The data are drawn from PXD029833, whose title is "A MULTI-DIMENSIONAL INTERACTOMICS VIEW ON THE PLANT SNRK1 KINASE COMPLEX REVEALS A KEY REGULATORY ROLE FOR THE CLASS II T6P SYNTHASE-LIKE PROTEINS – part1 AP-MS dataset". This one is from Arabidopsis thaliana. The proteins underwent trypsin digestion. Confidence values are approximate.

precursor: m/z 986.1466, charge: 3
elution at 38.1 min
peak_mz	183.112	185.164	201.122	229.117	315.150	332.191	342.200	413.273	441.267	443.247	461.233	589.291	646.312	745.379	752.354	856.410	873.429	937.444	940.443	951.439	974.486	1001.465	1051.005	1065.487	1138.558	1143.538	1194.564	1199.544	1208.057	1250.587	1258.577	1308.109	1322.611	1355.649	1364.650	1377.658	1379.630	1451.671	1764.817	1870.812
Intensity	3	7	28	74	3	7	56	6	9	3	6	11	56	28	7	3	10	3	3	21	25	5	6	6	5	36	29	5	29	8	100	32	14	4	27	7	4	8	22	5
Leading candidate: VELVTEGEVVHGQQEQGYTQVGGAENAK
P(correct): 0.99
Close rivals: none
Mods: none
Elemental formula: C125H198N36O47
Precursor mass error: -1.0 ppm
Share of listed intensity explained: 91%
Bond coverage: 17 of 27
Neutral mass: 2955.418 Da
Peak identities: a2 201.122, b2 229.117, y7-NH3 2+ 315.150, y3 332.191, b3 342.200, a4 413.273, b4 441.267, internal ELVT 443.247, y4 461.233, y6 589.291, y7 646.312, y8 745.379, y9-NH3 856.410, y9 873.429, y18 2+ 951.439, y10 974.486, y22 2+ 1143.538, y12 1194.564, y23-NH3 2+ 1199.544, y23 2+ 1208.057, y24 2+ 1258.577, y25 2+ 1308.109, y13 1322.611, y26-H2O 2+ 1355.649, y26 2+ 1364.650, y14 1451.671, y17 1764.817